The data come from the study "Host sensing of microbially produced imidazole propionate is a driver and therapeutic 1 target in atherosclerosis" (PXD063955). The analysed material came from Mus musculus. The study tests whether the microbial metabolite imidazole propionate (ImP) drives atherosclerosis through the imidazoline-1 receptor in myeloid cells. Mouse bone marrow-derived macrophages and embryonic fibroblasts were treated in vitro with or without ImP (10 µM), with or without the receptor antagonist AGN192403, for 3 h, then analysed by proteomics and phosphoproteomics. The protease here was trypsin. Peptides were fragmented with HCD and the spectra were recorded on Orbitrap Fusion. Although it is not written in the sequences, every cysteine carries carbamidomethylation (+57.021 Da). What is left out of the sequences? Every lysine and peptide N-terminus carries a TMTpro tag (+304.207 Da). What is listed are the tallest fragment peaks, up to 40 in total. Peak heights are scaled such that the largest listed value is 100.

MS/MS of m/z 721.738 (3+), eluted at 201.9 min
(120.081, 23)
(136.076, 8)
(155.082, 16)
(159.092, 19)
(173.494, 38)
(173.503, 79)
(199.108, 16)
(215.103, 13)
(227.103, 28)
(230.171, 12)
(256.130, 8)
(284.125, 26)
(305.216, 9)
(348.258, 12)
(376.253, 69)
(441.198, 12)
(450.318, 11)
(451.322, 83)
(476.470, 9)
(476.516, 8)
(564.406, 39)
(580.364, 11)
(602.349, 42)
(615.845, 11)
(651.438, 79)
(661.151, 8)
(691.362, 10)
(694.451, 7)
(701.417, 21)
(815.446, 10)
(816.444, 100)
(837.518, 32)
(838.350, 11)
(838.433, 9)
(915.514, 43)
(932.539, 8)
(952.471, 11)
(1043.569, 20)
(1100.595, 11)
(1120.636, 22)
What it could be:
* APEVDVQGPEWSLK: 99%
Molecular formula: C86[13C]14H157N19[15N]4O29 | Calculated mass: 2162.1869 Da | Bonds covered: 11 of 13 | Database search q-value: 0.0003 | From protein: AHNAK nucleoprotein (Ahnak, E9Q616) | Protein positions: 1111-1124 | Organism: Mus musculus | Precursor neutral mass: 2162.192 Da | Order not fixed by the main ion series: P2-E3, P9-E10
Explained peaks: b5 816.444, y1 451.322, y3 651.438, b1 376.253, b6 915.514, b3 602.349, y2 564.406, y4 837.518, PE internal 227.103, GPE internal 284.125, y7 1120.636, b4 701.417, b7 1043.569, Imm-W 159.092, PE-28 internal 199.108, GP internal 155.082, VD internal 215.103, PEVD internal 441.198, a1 348.258, y8-18(2+) 615.845, b8 1100.595, intact tag 305.216